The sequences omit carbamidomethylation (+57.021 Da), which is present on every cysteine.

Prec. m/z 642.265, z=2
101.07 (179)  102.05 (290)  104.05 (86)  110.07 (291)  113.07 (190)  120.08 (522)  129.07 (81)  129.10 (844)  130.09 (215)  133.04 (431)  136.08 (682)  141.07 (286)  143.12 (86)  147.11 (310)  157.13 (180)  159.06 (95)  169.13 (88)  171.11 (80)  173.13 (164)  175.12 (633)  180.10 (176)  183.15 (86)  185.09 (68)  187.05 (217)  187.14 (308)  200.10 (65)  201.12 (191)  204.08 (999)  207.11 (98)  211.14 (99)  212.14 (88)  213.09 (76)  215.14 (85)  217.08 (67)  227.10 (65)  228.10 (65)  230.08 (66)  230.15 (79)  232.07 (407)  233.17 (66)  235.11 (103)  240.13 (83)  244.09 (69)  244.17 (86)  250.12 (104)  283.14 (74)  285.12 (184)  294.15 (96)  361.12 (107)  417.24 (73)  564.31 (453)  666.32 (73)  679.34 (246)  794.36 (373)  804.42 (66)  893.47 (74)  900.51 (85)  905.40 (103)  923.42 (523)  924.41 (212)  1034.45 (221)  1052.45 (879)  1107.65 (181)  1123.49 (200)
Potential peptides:
- CAEEDDFLER 99%
Modified residues: only the fixed ones
Chemical formula: C52H78N14O22S
Species: Mytilus edulis
Observed mass: 1282.515 Da
Residues whose order the peaks leave open: L8-E9
Ions assigned:
ion	m/z
y1	175.12
y3	417.24
y4	564.31
y5	679.34
y6	794.36
y7	923.42
y8	1052.45
y9	1123.49
b2	232.07
b3	361.12
y7-H2O	905.40
y8-H2O	1034.45
a1	133.04
a2	204.08
imm E	102.05
imm F	120.08

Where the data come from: Organism of origin: Mytilus edulis. Conditions of this sample: material: digestive gland mitochondria; extract: phosphoprotein enrichment; treatment: normoxic control. The protein sample was treated with trypsin for digestion. MS instrument: Q Exactive.